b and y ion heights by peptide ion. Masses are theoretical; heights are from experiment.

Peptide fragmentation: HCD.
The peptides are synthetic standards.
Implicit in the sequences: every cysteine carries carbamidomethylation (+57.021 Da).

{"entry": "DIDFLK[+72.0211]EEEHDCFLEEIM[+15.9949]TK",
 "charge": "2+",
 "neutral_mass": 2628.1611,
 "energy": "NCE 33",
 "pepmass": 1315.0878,
 "MZ": [229.118, 248.160, 344.145, 395.196, 491.214, 879.449],
 "abundance": [37, 28, 100, 25, 59, 27],
 "assignment": ["b2", "y2", "b3", "y3", "b4", "y7"]}

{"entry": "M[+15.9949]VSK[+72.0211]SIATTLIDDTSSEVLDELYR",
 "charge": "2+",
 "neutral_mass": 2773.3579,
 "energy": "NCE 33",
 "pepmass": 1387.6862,
 "MZ": [175.119, 247.111, 334.143, 534.259, 580.309, 695.336, 1541.697, 1654.781],
 "abundance": [49, 92, 67, 52, 100, 52, 71, 69],
 "assignment": ["y1", "b2", "b3", "b4", "y4", "y5", "y13", "y14"]}

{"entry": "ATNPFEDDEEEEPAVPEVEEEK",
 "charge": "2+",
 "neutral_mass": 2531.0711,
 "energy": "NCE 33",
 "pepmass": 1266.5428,
 "MZ": [147.113, 276.155, 287.135, 384.188, 405.198, 534.241, 633.309, 660.299, 859.404, 958.473, 1126.563, 1255.605],
 "abundance": [2, 4, 5, 2, 5, 11, 11, 3, 100, 9, 23, 3],
 "assignment": ["y1", "y2", "b3", "b4", "y3", "y4", "y5", "b6", "y7", "y8", "y10", "y11"]}

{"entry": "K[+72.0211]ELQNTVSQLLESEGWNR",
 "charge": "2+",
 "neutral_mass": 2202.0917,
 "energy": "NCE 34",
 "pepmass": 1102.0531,
 "MZ": [175.119, 289.162, 330.166, 443.250, 475.241, 532.263, 571.309, 661.305, 685.352, 748.337, 786.399, 877.380, 885.468, 990.464, 1103.548, 1231.607, 1318.639, 1417.707, 1518.755, 1632.798, 1760.856, 1873.940],
 "abundance": [14, 10, 60, 45, 4, 40, 10, 11, 5, 52, 5, 41, 2, 45, 36, 20, 100, 38, 26, 36, 12, 8],
 "assignment": ["y1", "y2", "b2", "b3", "y3", "y4", "b4", "y5", "b5", "y6", "b6", "y7", "b7", "y8", "y9", "y10", "y11", "y12", "y13", "y14", "y15", "y16"]}

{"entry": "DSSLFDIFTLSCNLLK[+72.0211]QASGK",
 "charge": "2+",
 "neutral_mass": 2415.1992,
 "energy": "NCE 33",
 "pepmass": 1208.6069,
 "MZ": [147.113, 204.134, 290.098, 291.166, 362.203, 403.182, 490.262, 550.251, 665.278, 690.378],
 "abundance": [100, 25, 31, 58, 72, 43, 64, 40, 58, 92],
 "assignment": ["y1", "y2", "b3", "y3", "y4", "b4", "y5", "b5", "b6", "y6"]}

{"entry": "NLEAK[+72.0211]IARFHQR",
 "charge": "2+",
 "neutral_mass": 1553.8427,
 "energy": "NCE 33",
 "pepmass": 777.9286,
 "MZ": [175.119, 228.134, 303.178, 357.177, 428.214, 628.330, 741.414, 812.451],
 "abundance": [100, 19, 12, 46, 57, 59, 39, 52],
 "assignment": ["y1", "b2", "y2", "b3", "b4", "b5", "b6", "b7"]}

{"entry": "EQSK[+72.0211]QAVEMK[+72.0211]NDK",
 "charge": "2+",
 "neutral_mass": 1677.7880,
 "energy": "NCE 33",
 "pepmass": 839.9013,
 "MZ": [147.113, 258.108, 262.140, 345.140, 376.183, 576.299, 707.339, 836.382, 935.450, 1006.487, 1134.546, 1334.662, 1421.694],
 "abundance": [16, 22, 8, 4, 34, 43, 56, 71, 54, 100, 47, 11, 30],
 "assignment": ["y1", "b2", "y2", "b3", "y3", "y4", "y5", "y6", "y7", "y8", "y9", "y10", "y11"]}